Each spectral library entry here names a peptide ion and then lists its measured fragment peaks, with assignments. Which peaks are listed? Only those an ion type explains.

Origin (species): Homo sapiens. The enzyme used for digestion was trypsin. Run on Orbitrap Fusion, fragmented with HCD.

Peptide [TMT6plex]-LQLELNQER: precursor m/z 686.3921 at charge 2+
{158.092, 0.12} <y1-NH3>,{175.118, 0.53} <y1>,{230.169, 1.00} <cleaved tag>,{242.149, 0.03} <QL internal>,{243.107, 0.04} <NQ internal>,
{286.150, 0.03} <y2-H2O>,{287.135, 0.03} <y2-NH3>,{304.162, 0.03} <y2>,{315.258, 0.20} <a1>,{343.254, 0.25} <b1>,
{415.194, 0.03} <y3-NH3>,{432.219, 0.03} <y3>,{471.312, 0.27} <b2>,{529.238, 0.06} <y4-NH3>,{546.265, 0.05} <y4>,
{556.397, 0.04} <a3>,{584.397, 0.15} <b3>,{659.343, 0.17} <y5>,{677.880, 0.05} <precursor-NH3++>,{713.437, 0.41} <b4>,
{788.383, 0.08} <y6>,{826.522, 0.12} <b5>,{901.467, 0.13} <y7>,{940.567, 0.10} <b6>,{1011.513, 0.04} <y8-H2O>,
{1012.509, 0.08} <y8-NH3>,{1029.527, 0.19} <y8>,{1068.616, 0.04} <b7>
Posterior probability: 99%

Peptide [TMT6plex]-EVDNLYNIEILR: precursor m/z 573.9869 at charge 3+
{136.075, 1.00} <imm. Y>,{158.091, 0.04} <y1-NH3>,{175.119, 0.22} <y1>,{200.139, 0.11} <NL-CO internal>,{215.139, 0.06} <IE-CO internal>,
{228.135, 0.09} <NL internal>,{230.077, 0.03} <DN internal>,{230.170, 0.04} <cleaved tag>,{243.133, 0.07} <IE internal>,{271.176, 0.09} <y2-NH3>,
{278.112, 0.06} <YN internal>,{331.219, 0.04} <a1>,{357.176, 0.10} <NIE internal>,{359.213, 0.12} <b1>,{401.286, 0.19} <y3>,
{430.286, 0.05} <a2>,{440.271, 0.03} <b2-H2O>,{458.282, 0.11} <b2>,{512.316, 0.05} <y4-H2O>,{530.327, 0.22} <y4>,
{643.409, 0.13} <y5>,{659.353, 0.11} <a4>,{687.350, 0.85} <b4>,{740.433, 0.08} <y6-NH3>,{757.457, 0.36} <y6>,
{772.442, 0.16} <a5>,{800.435, 0.28} <b5>,{903.497, 0.04} <y7-NH3>,{920.513, 0.17} <y7>
Posterior probability: 99%

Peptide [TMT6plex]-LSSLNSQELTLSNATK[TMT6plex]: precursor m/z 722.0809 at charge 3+
{230.170, 1.00} <cleaved tag>,{315.259, 0.07} <a1>,{343.253, 0.12} <b1>,{376.275, 0.46} <y1>,{477.322, 0.18} <y2>,
{517.316, 0.10} <b3>,{548.358, 0.10} <y3>,{630.406, 0.17} <b4>,{662.403, 0.11} <y4>,{702.389, 0.07} <y11-NH3++>,
{744.447, 0.18} <b5>,{749.434, 0.22} <y5>,{831.473, 0.10} <b6>,{959.534, 0.12} <b7>,{1088.570, 0.17} <b8>
Posterior probability: 99%